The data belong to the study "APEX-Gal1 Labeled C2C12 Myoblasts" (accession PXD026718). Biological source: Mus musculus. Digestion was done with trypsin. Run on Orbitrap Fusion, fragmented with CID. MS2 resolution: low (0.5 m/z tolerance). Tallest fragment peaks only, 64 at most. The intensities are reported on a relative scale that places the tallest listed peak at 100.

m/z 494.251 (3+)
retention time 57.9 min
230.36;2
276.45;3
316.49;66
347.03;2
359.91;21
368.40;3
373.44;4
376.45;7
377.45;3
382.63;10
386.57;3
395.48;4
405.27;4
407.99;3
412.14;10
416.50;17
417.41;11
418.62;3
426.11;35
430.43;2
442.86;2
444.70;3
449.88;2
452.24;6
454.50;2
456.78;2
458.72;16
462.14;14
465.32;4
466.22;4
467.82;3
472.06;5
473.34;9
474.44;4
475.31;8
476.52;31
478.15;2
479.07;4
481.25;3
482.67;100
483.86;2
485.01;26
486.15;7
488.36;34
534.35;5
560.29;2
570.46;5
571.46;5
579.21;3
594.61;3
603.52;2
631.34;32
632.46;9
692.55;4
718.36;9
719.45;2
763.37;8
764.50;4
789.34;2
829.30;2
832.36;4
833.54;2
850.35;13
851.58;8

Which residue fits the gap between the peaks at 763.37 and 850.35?
The observed gap, 86.98, agrees with the residue mass of serine (S), 87.03.

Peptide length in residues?
13 residues in total.

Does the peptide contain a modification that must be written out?
No, none.

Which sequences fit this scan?
ENHVVLASPEETR
Confidence in the match: 99%

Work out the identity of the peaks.
316.49,y5(2+)
359.91,y6(2+)
382.63,b7(2+)
405.27,y3
426.11,b8(2+)
462.14,b4-18
488.36,precursor-18(3+)
534.35,y4
579.21,b5
631.34,y5
632.46,y5 iso1
718.36,y6
719.45,y6 iso1
763.37,b7
764.50,b7 iso1
789.34,y7
850.35,b8

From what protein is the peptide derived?
Vasorin (Vasn, Q9CZT5), residues 316 to 328.